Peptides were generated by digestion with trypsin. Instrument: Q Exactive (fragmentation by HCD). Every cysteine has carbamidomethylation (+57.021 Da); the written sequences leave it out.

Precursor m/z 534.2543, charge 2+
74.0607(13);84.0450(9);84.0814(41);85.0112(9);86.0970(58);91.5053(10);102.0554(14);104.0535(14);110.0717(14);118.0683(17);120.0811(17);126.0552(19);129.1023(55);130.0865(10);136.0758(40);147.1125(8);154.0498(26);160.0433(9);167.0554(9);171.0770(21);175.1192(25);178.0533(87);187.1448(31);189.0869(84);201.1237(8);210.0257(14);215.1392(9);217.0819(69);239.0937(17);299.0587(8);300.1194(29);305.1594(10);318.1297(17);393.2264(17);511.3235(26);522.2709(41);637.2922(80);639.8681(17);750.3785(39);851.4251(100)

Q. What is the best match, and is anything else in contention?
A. SETLDEAFR - secure

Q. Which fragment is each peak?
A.
| m/z | ion |
|---|---|
| 74.0607 | imm(T) |
| 84.0450 | imm(E-18) |
| 86.0970 | imm(L/I) |
| 102.0554 | imm(E) |
| 120.0811 | imm(F) |
| 175.1192 | y1 |
| 187.1448 | internal-TL-28 |
| 189.0869 | a2 |
| 215.1392 | internal-TL |
| 217.0819 | b2 |
| 300.1194 | b3-18 |
| 305.1594 | y2-17 |
| 318.1297 | b3 |
| 393.2264 | y3 |
| 522.2709 | y4 |
| 637.2922 | y5 |
| 750.3785 | y6 |
| 851.4251 | y7 |

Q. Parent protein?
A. S5 DRBM domain-containing protein (At1g64880, A0A178WD24), residues 182 to 190; number of other genes with the same peptide: 2.

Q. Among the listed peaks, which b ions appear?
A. b2 and b3.

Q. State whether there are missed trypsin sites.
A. The peptide contains none.